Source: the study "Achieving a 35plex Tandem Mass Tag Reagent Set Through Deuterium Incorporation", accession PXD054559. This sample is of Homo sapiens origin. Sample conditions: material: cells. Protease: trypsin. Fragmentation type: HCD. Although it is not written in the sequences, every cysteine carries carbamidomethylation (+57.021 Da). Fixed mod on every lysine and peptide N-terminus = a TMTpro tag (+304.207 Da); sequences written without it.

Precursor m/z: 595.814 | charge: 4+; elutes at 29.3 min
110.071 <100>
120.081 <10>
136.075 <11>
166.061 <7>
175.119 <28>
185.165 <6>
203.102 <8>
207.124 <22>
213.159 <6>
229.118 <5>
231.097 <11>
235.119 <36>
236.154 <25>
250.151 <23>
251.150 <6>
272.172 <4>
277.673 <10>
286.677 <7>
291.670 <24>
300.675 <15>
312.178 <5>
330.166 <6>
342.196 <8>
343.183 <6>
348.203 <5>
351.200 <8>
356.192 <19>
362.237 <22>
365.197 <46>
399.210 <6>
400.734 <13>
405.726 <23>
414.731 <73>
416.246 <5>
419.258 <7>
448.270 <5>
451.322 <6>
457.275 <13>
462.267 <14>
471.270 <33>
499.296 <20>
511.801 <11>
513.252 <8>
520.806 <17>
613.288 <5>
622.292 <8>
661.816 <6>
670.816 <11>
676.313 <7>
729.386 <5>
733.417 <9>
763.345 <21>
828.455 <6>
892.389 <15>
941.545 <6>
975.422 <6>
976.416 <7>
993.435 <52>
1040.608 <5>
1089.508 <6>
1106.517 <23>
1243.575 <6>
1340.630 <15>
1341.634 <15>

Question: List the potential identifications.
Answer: GHTEVIVPHLTESYNSHR
Assignment confidence: 0.99
Not ruled out: none in contention

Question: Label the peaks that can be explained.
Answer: imm H at 110.071, b5++ at 414.731, y8 at 993.435, b4++ at 365.197, int(PH) at 235.119, b6++ at 471.270, y1 at 175.119, b3-H2O++ at 291.670, y9 at 1106.517, b5-H2O++ at 405.726, b2++ at 250.151, int(PH-CO) at 207.124, b1 at 362.237, y6 at 763.345, b2 at 499.296, b4-H2O++ at 356.192, b7++ at 520.806, b3++ at 300.675, y11 13C at 1341.634, y7 at 892.389, y11 at 1340.630, b6-H2O++ at 462.267, y11++ at 670.816, int(TE) at 231.097, imm Y at 136.075, b7-H2O++ at 511.801, int(TE-CO) at 203.102, y10++ at 622.292, y4 at 513.252, y5 at 676.313, y8-NH3 at 976.416, int(TEV) at 330.166, int(VI-CO) at 185.165, y9-NH3 at 1089.508, int(VI) at 213.159, int(HL) at 251.150, b6 at 941.545, y8-H2O at 975.422, y10 at 1243.575, b5 at 828.455, y3 at 399.210, y11-H2O++ at 661.816, int(EV) at 229.118, b4 at 729.386, int(PHL) at 348.203, y10-H2O++ at 613.288, y2 at 312.178, b7 at 1040.608

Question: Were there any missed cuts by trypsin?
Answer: The peptide contains none.